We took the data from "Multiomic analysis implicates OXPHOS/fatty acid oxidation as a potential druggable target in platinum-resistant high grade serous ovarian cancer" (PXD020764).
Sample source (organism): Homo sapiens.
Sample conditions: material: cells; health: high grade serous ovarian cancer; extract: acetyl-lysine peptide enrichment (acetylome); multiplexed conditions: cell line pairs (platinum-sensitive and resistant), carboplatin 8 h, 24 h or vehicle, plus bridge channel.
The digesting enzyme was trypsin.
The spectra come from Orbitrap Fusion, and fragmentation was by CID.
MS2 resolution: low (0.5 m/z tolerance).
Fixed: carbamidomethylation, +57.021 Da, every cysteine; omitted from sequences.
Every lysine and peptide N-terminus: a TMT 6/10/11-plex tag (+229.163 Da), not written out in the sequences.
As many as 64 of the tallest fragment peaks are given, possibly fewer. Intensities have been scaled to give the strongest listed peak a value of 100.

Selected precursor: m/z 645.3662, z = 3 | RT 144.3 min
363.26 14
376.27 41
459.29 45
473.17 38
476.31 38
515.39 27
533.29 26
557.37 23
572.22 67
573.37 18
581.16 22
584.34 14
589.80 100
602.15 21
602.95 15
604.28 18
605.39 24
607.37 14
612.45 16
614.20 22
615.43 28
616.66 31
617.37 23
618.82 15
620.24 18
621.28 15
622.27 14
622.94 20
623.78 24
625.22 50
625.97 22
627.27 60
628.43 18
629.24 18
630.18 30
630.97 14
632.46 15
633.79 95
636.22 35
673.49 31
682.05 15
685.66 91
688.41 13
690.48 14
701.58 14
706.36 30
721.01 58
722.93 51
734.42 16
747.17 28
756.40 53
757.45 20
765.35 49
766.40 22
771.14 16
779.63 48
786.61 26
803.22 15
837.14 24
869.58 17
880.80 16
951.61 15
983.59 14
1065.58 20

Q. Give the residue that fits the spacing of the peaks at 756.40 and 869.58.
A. It works out to 113.18, which fits leucine or isoleucine (L/I) (residue mass 113.08).

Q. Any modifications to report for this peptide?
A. No, none.

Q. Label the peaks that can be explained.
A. 459.29 is y3 +FHR, 572.22 is y4 +I, 685.66 is y5 +L, 756.40 is y6 +A, 869.58 is y7 +L, 983.59 is y8 +N, 515.39 is b3 +SVV, 765.35 is b5 +SY, 951.61 is b6 +W, 1065.58 is b7 +N, 533.29 is b7(2+), 589.80 is b8(2+) +L, 625.22 is b9(2+) +A, 682.05 is b10(2+) +L, 880.80 is b13(2+) +IFH, 584.34 is b4-H2O, 573.37 is y4 iso1, 757.45 is y6 iso1, 766.40 is b5 iso1

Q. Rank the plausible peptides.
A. SVVSYWNLALIFHR
Chance of being right: 99%

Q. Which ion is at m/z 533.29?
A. m/z 533.29 = b7(2+); the first 7 residues (SVVSYWN), charge 2+.

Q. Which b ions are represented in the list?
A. b3, b5, b6, b7, b8, b9, b10 and b13.

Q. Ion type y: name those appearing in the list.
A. y3, y4, y5, y6, y7 and y8.